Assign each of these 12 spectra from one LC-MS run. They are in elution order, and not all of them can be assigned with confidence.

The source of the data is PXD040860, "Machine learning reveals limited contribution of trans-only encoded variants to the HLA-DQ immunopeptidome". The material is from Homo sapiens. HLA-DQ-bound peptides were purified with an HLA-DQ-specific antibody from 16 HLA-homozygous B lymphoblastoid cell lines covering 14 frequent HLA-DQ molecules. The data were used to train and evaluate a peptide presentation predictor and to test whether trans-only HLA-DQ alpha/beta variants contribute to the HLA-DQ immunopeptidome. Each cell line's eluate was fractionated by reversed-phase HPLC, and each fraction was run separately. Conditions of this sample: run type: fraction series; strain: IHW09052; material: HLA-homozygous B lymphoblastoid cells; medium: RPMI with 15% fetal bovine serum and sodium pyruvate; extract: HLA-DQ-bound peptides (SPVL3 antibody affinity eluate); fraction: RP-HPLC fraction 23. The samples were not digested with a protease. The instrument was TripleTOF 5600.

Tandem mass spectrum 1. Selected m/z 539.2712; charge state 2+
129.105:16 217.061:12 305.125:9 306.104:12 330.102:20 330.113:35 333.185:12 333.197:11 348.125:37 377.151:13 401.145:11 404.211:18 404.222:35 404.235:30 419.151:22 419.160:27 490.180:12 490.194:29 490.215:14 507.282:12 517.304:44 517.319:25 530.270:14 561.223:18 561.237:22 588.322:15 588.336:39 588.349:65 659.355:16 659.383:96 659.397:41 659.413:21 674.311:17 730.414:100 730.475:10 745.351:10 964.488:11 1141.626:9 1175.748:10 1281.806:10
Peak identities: 333.19 is y3 +ASR, 404.22 is y4 +A, 517.30 is y5 +I, 588.35 is y6 +A, 659.38 is y7 +A, 730.41 is y8 +A, 964.49 is y10 +SM(+15.99), 348.13 is b3 +(+42.01)-ASM(+15.99), 419.16 is b4 +A, 490.19 is b5 +A, 561.24 is b6 +A, 674.31 is b7 +I, 745.35 is b8 +A, 330.11 is b3-H2O, 401.15 is b4-H2O, 530.27 is prec-H2O++
Top candidate: (+42.01)-ASM(+15.99)AAAIAASR (confidence 0.98)
Protein match: Uncharacterized protein C1orf198 (C1orf198, Q9H425)
Organism: Homo sapiens
Precursor neutral mass: 1076.528 Da

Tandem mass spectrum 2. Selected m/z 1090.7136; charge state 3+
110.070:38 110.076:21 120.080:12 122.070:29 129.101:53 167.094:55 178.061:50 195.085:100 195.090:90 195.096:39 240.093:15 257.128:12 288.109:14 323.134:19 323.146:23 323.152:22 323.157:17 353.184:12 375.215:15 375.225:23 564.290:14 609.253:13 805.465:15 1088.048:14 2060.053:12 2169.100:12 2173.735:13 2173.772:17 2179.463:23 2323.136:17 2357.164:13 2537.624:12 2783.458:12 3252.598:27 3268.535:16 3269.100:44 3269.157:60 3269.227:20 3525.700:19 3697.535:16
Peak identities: -
Top candidate: unknown
Precursor neutral mass: 3269.119 Da

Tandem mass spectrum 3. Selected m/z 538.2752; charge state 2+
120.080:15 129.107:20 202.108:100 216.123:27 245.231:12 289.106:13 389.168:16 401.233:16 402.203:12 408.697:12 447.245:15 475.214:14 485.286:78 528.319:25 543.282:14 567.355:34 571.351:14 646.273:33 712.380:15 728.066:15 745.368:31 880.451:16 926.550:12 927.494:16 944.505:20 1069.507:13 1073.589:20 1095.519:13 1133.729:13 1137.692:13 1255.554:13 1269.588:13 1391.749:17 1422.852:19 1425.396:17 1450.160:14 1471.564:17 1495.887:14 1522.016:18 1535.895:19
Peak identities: -
Top candidate: unknown
Precursor neutral mass: 1074.536 Da

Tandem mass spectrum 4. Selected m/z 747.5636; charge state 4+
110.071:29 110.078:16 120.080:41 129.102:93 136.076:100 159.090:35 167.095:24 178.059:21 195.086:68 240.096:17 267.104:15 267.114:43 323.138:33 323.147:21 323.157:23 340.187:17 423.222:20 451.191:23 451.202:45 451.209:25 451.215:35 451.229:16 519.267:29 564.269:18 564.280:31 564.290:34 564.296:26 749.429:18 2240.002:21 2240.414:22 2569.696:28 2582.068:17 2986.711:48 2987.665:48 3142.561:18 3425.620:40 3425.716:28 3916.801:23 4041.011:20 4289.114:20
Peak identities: -
Top candidate: no confident match
Precursor neutral mass: 2986.225 Da

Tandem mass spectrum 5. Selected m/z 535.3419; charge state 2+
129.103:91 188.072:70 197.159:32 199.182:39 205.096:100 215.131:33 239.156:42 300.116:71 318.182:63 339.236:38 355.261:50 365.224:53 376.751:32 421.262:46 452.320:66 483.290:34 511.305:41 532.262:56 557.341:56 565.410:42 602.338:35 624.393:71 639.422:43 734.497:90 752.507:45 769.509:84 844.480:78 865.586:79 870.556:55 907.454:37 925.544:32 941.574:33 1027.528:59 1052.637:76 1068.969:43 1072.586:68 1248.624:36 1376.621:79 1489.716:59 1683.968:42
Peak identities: 205.10 is y1 +W, 318.18 is y2 +I, 769.51 is y6, 870.56 is y7 +T, 941.57 is y8 +A, 639.42 is b6, 752.51 is b7 +L, 376.75 is b7++, 865.59 is b8 +I, 734.50 is b7-H2O, 565.41 is int(PIKLI)
Top candidate: KATPIKLIW (confidence 0.85); KAKPLTLLW (confidence 0.10)
Different peptides fit this precursor.
Protein match: G-protein coupled receptor 15 (GPR15, P49685)
Organism: Homo sapiens
Precursor neutral mass: 1068.669 Da

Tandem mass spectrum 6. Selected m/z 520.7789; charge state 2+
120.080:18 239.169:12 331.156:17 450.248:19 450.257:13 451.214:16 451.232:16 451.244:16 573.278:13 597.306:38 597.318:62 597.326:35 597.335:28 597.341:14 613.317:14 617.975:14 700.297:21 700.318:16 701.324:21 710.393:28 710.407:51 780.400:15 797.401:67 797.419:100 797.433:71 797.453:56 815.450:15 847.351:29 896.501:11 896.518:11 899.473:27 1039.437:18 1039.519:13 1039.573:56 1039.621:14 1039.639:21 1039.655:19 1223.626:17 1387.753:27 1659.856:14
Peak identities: 450.25 is y3 +RQF, 597.32 is y4 +F, 710.39 is y5 +I, 797.43 is y6 +S, 896.50 is y7 +V, 331.16 is b4, 780.40 is y6-NH3, 120.08 is immonium F
Top candidate: GSVSIFRQF (confidence 0.98)
Protein match: Kelch-like protein 21 (KLHL21, Q9UJP4)
Organism: Homo sapiens
Precursor neutral mass: 1039.543 Da

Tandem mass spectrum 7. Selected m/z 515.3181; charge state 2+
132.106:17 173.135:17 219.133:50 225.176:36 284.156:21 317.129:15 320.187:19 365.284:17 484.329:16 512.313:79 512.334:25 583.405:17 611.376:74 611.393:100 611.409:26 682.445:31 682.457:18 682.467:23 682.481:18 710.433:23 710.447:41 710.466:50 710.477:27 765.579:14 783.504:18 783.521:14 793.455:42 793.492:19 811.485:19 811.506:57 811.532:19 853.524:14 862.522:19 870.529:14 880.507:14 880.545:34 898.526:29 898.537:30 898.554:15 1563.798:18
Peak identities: 219.13 is y2 +SI, 320.19 is y3 +T, 512.31 is b4, 611.39 is b5 +V, 710.45 is b6 +V, 811.51 is b7 +T, 898.54 is b8 +S, 793.49 is b7-H2O, 682.47 is a6
Top candidate: RLLEVVTSI (confidence 0.95)
Protein match: ADP-dependent glucokinase (ADPGK, Q9BRR6)
Organism: Homo sapiens
Precursor neutral mass: 1028.622 Da

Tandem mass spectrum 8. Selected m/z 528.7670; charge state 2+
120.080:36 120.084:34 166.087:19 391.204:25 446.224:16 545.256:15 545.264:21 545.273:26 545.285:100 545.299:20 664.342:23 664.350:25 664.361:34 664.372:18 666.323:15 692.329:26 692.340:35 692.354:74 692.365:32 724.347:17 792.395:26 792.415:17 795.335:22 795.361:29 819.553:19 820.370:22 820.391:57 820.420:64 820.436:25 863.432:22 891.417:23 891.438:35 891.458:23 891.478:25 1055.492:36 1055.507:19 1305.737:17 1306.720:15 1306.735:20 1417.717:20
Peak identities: 166.09 is y1 +F, 666.32 is y6, 391.20 is b3 +RSF, 545.29 is b5 +PG, 692.35 is b6 +F, 820.42 is b7 +Q, 891.44 is b8 +A, 446.22 is b8++, 664.36 is a6, 792.42 is a7, 120.08 is immonium F
Top candidate: RSFPGFQAF (confidence 0.80); none of these (confidence 0.20)
Precursor neutral mass: 1055.519 Da

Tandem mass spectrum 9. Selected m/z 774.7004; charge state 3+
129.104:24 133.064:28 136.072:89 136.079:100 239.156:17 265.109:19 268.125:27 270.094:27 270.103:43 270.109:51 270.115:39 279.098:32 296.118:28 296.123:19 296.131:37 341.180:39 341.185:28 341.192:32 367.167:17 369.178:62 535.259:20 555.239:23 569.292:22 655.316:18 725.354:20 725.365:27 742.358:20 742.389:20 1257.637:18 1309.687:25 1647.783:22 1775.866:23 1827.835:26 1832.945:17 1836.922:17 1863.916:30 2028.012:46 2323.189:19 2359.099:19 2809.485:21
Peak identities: -
Top candidate: no reliable match
Precursor neutral mass: 2321.079 Da

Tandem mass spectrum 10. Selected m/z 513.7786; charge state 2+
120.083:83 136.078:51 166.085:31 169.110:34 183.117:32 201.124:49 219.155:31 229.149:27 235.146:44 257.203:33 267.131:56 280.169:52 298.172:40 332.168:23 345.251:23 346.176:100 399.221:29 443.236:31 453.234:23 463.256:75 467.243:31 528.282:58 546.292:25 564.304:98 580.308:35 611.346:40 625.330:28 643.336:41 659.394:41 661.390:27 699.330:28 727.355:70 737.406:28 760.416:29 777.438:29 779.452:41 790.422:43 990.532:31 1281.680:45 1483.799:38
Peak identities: 166.09 is y1 +F, 267.13 is y2 +T, 467.24 is y4 +VT, 564.30 is y5 +P, 201.12 is b2 +VT, 463.26 is b4 +YV, 760.42 is b7 +PVT, 546.29 is y5-H2O, 346.18 is b3-H2O, 298.17 is int(PVT), 399.22 is int(PVTT), 120.08 is immonium F, 136.08 is immonium Y
Top candidate: VTYVPVTTF (confidence 0.85); none of these (confidence 0.15)
Protein match: Large ribosomal subunit protein eL31 (RPL31, P62899)
Organism: Homo sapiens
Precursor neutral mass: 1025.543 Da

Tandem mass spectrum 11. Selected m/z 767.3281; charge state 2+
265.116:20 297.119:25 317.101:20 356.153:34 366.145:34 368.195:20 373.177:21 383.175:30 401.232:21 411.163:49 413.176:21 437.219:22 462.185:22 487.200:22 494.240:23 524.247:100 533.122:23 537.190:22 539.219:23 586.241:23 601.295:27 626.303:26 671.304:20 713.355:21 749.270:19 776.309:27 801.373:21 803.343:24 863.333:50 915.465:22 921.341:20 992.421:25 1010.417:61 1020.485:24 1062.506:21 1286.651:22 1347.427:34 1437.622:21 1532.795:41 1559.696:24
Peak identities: 356.15 is y3 +HEA, 487.20 is y4 +M, 776.31 is y7 +CSV, 863.33 is y8 +S, 1010.42 is y9 +F, 297.12 is b3 +(-17.03)-QQG, 411.16 is b4 +N, 524.25 is b5 +I, 671.30 is b6 +F
Top candidate: (-17.03)-QQGNIFSCSVMHEA (confidence 0.99)
Protein match: Immunoglobulin heavy constant gamma 3 (IGHG3, P01860)
Organism: Homo sapiens
Precursor neutral mass: 1532.642 Da

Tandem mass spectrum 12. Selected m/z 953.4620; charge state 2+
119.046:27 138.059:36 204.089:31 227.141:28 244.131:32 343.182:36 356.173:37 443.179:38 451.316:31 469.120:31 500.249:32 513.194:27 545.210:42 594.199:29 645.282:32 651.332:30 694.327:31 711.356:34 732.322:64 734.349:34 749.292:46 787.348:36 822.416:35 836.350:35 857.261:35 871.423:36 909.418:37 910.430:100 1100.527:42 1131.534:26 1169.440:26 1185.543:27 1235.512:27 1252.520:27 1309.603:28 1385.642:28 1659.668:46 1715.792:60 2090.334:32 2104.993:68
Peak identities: -
Top candidate: none found
Precursor neutral mass: 1904.909 Da